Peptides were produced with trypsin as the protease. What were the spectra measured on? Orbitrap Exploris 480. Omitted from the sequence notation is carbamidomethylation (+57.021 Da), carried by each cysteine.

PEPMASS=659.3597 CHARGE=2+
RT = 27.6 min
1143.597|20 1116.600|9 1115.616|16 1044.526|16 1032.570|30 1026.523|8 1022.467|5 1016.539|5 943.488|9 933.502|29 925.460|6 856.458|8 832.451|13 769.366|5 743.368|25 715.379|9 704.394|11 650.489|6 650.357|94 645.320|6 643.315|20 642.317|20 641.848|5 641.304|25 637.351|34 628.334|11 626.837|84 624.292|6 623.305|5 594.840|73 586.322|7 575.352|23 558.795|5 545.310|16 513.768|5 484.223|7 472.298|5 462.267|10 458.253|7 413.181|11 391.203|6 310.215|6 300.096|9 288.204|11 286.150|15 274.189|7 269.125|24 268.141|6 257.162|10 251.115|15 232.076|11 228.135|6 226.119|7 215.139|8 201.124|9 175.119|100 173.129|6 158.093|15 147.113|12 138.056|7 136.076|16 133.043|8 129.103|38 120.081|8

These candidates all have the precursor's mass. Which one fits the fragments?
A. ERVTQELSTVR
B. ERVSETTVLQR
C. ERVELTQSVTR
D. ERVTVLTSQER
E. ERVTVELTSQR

Answer: A, ERVTQELSTVR. The number of matched b and y ions is 15 for A, 6 for B, 9 for C, 7 for D and 7 for E.

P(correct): 99%
Labelled peaks: 158.09 y1-NH3 | 173.13 internal-VT-CO | 175.12 y1 | 201.12 internal-VT | 257.16 y2-NH3 | 268.14 b2-H2O | 269.13 b2-NH3 | 274.19 y2 | 286.15 b2 | 458.25 y8-H2O 2+ | 462.27 y4 | 513.77 b9-H2O 2+ | 575.35 y5 | 586.32 y10-NH3 2+ | 594.84 y10 2+ | 650.36 prec-H2O 2+ | 704.39 y6 | 715.38 a6 | 743.37 b6 | 832.45 y7 | 856.46 b7 | 933.50 y8 | 943.49 b8 | 1016.54 a9 | 1026.52 b9-H2O | 1032.57 y9 | 1044.53 b9 | 1143.60 b10